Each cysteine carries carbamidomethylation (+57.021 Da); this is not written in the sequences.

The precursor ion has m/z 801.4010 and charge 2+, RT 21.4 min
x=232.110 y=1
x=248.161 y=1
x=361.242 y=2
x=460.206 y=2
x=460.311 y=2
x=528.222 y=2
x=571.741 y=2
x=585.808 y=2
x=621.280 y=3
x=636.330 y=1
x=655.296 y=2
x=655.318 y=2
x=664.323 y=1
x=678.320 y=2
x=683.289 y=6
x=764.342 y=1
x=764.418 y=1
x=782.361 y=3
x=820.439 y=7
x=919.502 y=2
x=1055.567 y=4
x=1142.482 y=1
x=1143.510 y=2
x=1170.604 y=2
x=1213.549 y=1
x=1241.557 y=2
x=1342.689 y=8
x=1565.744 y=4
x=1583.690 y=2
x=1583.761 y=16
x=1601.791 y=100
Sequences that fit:
- CVATNHVGSSEVLTK - very strong
Calculated mass: 1600.7879 Da | Intensity explained: 81% | Cleavages seen: 8 of 14 | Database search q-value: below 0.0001 | Precursor neutral mass: 1600.787 Da
Interpreted peaks: 1601.79 -> prec; 1342.69 -> y13; 820.44 -> y8; 683.29 -> b6; 621.28 -> b12²⁺; 782.36 -> b7; 655.30 -> a6; 919.50 -> y9; 1170.60 -> y11; 585.81 -> y11²⁺; 460.31 -> y4; 1241.56 -> b12; 528.22 -> b5-H2O; 571.74 -> b11²⁺; 361.24 -> y3; 1142.48 -> b11; 232.11 -> a2; 764.34 -> b7-H2O; 636.33 -> y12²⁺; 248.16 -> y2; 1213.55 -> a12

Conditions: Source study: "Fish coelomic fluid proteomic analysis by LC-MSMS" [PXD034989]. Digestion protease: trypsin. Spectra from timsTOF Pro.